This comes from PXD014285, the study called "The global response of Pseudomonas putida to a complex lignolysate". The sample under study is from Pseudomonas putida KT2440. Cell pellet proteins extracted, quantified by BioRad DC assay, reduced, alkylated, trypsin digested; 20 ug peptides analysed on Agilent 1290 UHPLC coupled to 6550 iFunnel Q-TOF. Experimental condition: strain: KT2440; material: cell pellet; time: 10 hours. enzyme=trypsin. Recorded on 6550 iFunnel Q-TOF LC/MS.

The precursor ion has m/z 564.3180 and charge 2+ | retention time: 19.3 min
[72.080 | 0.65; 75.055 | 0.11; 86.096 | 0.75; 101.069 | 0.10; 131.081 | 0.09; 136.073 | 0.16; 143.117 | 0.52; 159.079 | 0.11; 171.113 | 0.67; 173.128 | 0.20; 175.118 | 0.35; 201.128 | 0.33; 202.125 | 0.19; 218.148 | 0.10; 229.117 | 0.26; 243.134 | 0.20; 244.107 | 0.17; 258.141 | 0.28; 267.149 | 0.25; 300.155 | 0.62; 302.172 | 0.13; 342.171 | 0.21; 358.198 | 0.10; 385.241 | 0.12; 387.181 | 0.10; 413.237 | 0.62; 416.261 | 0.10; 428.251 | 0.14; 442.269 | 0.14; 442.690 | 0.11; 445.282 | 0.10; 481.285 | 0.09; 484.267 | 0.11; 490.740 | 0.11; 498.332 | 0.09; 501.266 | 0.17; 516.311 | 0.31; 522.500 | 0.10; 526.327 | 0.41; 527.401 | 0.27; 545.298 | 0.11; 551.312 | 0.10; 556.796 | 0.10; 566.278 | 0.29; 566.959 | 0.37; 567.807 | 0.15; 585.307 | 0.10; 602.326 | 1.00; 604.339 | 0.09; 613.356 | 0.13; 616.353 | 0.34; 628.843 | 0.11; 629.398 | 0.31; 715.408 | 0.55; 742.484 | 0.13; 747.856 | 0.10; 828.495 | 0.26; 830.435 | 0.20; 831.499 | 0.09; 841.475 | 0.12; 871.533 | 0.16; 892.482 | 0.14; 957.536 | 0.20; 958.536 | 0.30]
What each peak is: y1 +R (175.118), y3 +QL (416.261), y4 +E (545.298), y5 +G (602.326), y6 +I (715.408), y7 +I (828.495), y8 +E (957.536), b2 +GI (171.113), b3 +E (300.155), b4 +I (413.237), b5 +I (526.327), a2 (143.117), a5 (498.332), internal IE (243.134), L/I immonium (86.096), Q immonium (101.069)
Best match: GIEIIGEQLR 99%
Mods: none
Molecular formula: C49H86N14O16
Monoisotopic mass: 1126.6346 Da
Precursor mass error: -11.7 ppm
Intensity explained: 43%
Bond coverage: 7 of 9
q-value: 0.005
Protein: Ketol-acid reductoisomerase (NADP(+)) (ilvC, Q88DZ0)
Measured neutral mass: 1126.621 Da
Specificity: one end was not made by the enzyme